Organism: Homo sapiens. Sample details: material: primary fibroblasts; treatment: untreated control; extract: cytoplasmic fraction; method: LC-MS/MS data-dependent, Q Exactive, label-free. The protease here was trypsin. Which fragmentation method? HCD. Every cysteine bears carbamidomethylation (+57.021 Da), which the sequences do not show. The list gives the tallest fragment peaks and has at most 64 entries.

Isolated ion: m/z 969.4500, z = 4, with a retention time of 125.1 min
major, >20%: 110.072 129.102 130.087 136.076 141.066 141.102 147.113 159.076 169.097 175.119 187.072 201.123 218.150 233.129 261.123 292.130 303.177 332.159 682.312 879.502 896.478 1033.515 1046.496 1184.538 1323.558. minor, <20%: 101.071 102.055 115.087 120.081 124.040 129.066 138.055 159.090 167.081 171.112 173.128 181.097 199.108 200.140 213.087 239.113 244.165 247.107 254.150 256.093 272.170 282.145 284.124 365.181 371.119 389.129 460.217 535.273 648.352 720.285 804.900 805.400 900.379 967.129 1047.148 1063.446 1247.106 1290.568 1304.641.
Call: GESDPAYQQYQDAANNLREDYKFHHTFSTEIAK as its M+1 isotope
Confidence: unlikely, 35%
Alternative assignments: GESDPAYQQYQDAAN(+0.98)NLREDYKFHHTFSTEIAK - unlikely, 25%; GESDPAYQQYQDAANN(+0.98)LREDYKFHHTFSTEIAK - unlikely, 25%
Protein: Protein disulfide-isomerase A4 (PDIA4, P13667)
Measured neutral mass: 3873.771 Da (M+1 peak)
Annotation for the leading candidate: immonium Q 101.071, immonium E 102.055, immonium H 110.072, immonium F 120.081, y1-H2O 129.102, y1-NH3 130.087, immonium Y 136.076, y1 147.113, a2 159.076, b2 187.072, y2-H2O 200.140, y2-NH3 201.123, y2 218.150, b3-H2O 256.093, internal DPA 284.124, internal PAY 332.159, b4-H2O 371.119, b4 389.129, internal PAYQ 460.217, y6 648.352, b7 720.285, y13 2+ 804.900, y13 2+ iso1 805.400, y8 896.478, y9 1033.515